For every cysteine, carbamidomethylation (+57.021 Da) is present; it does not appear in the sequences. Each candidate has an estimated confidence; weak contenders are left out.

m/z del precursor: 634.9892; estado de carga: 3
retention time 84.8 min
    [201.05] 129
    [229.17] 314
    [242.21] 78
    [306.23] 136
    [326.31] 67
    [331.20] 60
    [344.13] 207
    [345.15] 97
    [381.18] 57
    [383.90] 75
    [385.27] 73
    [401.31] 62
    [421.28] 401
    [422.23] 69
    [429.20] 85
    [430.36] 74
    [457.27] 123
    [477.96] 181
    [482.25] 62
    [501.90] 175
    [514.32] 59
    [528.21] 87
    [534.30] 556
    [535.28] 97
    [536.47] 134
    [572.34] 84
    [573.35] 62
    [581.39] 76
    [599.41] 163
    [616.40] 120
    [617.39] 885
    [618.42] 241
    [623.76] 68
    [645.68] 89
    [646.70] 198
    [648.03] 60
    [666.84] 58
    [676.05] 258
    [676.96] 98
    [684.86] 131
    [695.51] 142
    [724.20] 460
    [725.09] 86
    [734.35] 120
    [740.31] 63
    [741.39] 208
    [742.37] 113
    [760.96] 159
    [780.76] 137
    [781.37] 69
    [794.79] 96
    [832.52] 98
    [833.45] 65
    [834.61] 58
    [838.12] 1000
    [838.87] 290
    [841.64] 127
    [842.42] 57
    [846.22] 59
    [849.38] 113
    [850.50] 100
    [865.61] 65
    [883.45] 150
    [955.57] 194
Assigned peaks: 645.68 y11++, 695.51 y12++, 724.20 y13++, 780.76 y14++, 838.12 y15++, 229.17 b2, 344.13 b3, 457.27 b4, 514.32 b5, 501.90 b9++, 841.64 b15-H2O++, 201.05 a2, 429.20 a4
Plausible peptides:
#1 DLDLGVYLLQETDSHGK (prob. 0.90)
Modified residues: none
Elemental formula: C83H131N21O30
Theoretical neutral mass: 1901.9371 Da
Precursor mass error: +4.6 ppm
Bond coverage: 6 of 16
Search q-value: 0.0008

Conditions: Origin (species): Cutibacterium granulosum DSM 20700. The proteins underwent trypsin digestion. Peptides were fragmented with CID and the spectra were recorded on Orbitrap Fusion Lumos. Expect fragment mass errors of up to 0.5 m/z.